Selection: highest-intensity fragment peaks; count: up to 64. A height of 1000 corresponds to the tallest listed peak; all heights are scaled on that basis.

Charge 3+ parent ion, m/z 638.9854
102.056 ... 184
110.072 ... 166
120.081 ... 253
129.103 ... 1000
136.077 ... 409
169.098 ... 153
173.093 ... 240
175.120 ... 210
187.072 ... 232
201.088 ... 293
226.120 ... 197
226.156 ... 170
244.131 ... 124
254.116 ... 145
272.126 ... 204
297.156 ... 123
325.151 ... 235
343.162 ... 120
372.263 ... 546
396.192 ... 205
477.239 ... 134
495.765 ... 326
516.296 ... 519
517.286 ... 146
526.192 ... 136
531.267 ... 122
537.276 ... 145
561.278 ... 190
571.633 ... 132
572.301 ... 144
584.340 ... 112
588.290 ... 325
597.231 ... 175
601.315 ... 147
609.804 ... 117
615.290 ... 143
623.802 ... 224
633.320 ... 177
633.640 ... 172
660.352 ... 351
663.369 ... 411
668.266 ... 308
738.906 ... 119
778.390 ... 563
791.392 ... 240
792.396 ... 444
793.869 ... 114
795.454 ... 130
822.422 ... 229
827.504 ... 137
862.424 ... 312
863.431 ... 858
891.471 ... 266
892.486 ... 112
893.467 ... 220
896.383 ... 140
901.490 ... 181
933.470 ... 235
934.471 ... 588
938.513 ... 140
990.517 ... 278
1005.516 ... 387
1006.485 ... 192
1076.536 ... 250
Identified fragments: y6 at 778.390, y4 at 516.296, y5 at 663.369, b7 at 668.266, y7 at 891.471, imm(F) at 120.081, y1 at 175.120, b6 at 597.231, imm(H) at 110.072, b9 at 896.383, b5 at 526.192, y15+++ at 571.633
Proposed peptide: SDHDAAALDKLDFPPFR
Conf.: near certain, 99%
Also possible: none close
Modifications: none | Molecular formula: C86H127N23O27 | Backbone bonds with an ion: 10 of 16 | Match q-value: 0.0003 | Source protein: Beta-N-acetylhexosaminidase (C3Y92_11825, A0A4P6HP63) | Neutral mass: 1913.934 Da | Stretches of unproven order: S1-D2, H3-A5, L8-D9, P14-F16

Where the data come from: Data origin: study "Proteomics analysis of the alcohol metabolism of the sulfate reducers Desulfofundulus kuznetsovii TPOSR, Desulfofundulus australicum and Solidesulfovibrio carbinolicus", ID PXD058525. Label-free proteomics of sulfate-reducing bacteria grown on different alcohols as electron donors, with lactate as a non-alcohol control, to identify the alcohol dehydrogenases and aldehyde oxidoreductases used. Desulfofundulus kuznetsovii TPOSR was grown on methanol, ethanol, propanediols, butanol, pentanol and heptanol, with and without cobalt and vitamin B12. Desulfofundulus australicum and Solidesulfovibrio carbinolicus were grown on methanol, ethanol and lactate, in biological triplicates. enzyme=trypsin. Instrument and fragmentation method: Orbitrap Exploris 480, HCD.